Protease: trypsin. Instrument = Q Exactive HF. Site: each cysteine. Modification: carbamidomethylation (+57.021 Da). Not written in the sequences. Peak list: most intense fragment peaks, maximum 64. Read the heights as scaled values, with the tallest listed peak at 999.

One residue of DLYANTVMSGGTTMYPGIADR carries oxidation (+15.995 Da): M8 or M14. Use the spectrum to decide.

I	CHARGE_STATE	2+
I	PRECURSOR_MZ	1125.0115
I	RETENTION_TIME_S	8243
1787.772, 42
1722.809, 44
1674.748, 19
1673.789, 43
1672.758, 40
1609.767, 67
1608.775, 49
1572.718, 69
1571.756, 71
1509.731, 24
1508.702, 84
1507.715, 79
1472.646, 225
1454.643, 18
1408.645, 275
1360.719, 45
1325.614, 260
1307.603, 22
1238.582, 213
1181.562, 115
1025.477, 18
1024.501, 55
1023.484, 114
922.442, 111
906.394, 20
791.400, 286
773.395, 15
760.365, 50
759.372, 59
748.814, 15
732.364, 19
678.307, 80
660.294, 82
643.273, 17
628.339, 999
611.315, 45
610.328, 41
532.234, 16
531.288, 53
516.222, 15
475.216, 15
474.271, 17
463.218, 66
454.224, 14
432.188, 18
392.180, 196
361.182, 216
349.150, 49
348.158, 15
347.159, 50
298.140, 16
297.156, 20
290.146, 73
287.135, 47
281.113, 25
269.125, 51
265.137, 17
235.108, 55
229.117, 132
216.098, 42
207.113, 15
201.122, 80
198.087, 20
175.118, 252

Modification at M8 explains y(11) at 1181.562, y(12) at 1238.582 and y(13) at 1325.614; modification at M14 does not. The modification sits at M8, so the peptide is DLYANTVM(+15.99)SGGTTMYPGIADR.

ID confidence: 99%
Explained peaks: 628.34 (y(6)) | 791.40 (y(7)) | 1408.65 (y(14)-CH4SO) | 1325.61 (y(13)) | 175.12 (y(1)) | 1472.65 (y(14)) | 361.18 (y(3)) | 1238.58 (y(12)) | 392.18 (b(3)) | 229.12 (b(2)) | 1181.56 (y(11)) | 1023.48 (y(9)) | 922.44 (y(8)) | 660.29 (b(6)-H2O) | 201.12 (a(2)) | 678.31 (b(6)) | 1507.72 (y(15)-CH4SO) | 290.15 (y(2)) | 463.22 (b(4)) | 759.37 (b(7)-H2O) | 235.11 (internal YA) | 531.29 (y(5)) | 269.13 (internal ANT-H2O) | 349.15 (internal YAN) | 287.14 (internal ANT) | 611.32 (y(6)-NH3) | 1722.81 (y(17)-CH4SO) | 216.10 (internal NT) | 610.33 (y(6)-H2O) | 1672.76 (y(16)) | 1307.60 (y(13)-H2O) | 906.39 (b(8)-H2O) | 198.09 (internal NT-H2O) | 1454.64 (y(14)-H2O) | 474.27 (y(4)) | 773.40 (y(7)-H2O) | 207.11 (internal YA-CO) | 348.16 (internal TVM(+15.99))